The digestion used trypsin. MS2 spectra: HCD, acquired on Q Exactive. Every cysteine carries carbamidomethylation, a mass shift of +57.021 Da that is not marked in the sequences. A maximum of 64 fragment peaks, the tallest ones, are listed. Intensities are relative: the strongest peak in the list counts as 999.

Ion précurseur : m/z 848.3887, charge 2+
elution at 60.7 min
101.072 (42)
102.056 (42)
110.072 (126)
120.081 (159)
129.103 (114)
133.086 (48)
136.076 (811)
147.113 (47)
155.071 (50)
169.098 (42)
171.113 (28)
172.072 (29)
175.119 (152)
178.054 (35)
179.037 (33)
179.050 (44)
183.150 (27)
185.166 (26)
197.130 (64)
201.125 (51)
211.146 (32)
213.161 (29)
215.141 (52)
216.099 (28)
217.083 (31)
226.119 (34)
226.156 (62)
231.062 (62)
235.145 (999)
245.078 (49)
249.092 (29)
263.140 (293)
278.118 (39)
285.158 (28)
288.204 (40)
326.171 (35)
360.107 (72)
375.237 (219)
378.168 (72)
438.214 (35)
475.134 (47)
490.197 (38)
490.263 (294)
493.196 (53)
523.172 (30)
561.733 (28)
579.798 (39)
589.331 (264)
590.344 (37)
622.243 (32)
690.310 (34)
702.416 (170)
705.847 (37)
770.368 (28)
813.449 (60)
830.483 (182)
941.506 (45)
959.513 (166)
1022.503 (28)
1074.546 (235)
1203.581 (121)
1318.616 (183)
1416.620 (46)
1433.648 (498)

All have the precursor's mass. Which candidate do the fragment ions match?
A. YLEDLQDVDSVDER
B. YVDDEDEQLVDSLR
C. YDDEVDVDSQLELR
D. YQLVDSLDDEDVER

Answer: B (YVDDEDEQLVDSLR). The number of matched b and y ions is 1 for A, 16 for B, 6 for C and 1 for D.

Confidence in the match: 0.99
Peak annotations: 175.12 = y1, 288.20 = y2, 375.24 = y3, 490.26 = y4, 589.33 = y5, 702.42 = y6, 830.48 = y7, 959.51 = y8, 1074.55 = y9, 1203.58 = y10, 1318.62 = y11, 1433.65 = y12, 263.14 = b2, 378.17 = b3, 493.20 = b4, 622.24 = b5, 813.45 = y7-NH3, 941.51 = y8-H2O, 1416.62 = y12-NH3, 235.15 = a2, 185.17 = int(LV-CO), 201.13 = int(SL), 213.16 = int(LV), 217.08 = int(DE-CO), 231.06 = int(DD), 245.08 = int(DE), 360.11 = int(DDE), 475.13 = int(DDED), 101.07 = imm Q, 102.06 = imm E, 136.08 = imm Y